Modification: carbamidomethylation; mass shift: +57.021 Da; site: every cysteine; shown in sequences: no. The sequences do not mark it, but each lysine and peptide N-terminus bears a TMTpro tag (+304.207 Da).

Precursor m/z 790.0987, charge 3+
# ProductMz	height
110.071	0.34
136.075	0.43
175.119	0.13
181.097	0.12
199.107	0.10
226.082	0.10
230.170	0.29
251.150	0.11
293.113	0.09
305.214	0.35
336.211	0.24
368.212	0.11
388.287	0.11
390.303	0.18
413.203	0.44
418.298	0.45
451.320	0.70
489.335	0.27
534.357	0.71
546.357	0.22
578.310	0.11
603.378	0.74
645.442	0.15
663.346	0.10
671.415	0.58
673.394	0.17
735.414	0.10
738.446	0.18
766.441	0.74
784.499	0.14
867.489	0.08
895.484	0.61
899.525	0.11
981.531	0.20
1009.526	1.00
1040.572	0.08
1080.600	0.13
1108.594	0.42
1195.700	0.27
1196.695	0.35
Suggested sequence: LAGGYENVPTVDIHM[+15.9949]K
Certainty: near certain
Modified residues: oxidation on M15
Chemical formula: C93[13C]14H172N22[15N]4O31S
Mass error: -0.5 ppm
Share of listed intensity explained: 88%
Bonds covered: 10 of 15
Stretches of unproven order: P9-I13, H14-M15
Peak labels: b7 (1009.526); b4 (603.378); b5 (766.441); y2-CH4SO (534.357); y1 (451.320); b6 (895.484); y3-CH4SO (671.415); b1 (418.298); int. PTVD (413.203); imm. Y (136.075); b8 (1108.594); y8-CH4SO (1196.695); whole tag (305.214); imm. H (110.071); b2 (489.335); y3-CH4SO 2+ (336.211); b3 (546.357); a7 (981.531); a1 (390.303); a5 (738.446); y4-CH4SO (784.499); a8 (1080.600); int. PT-H2O (181.097); y3 2+ (368.212); y5-CH4SO (899.525); int. IH (251.150); int. PTVDIH (663.346); y3 (735.414); int. PT (199.107); int. YE (293.113); a6 (867.489)

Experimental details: The specimen is from Mus musculus. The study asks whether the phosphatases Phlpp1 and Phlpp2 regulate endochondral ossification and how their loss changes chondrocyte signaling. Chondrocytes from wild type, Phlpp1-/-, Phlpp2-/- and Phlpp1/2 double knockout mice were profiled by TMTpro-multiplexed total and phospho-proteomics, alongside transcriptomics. Recorded for this sample: material: chondrocytes; extract: total protein (unenriched); fraction: 06. Digest: trypsin. MS/MS acquired on Orbitrap Fusion Lumos.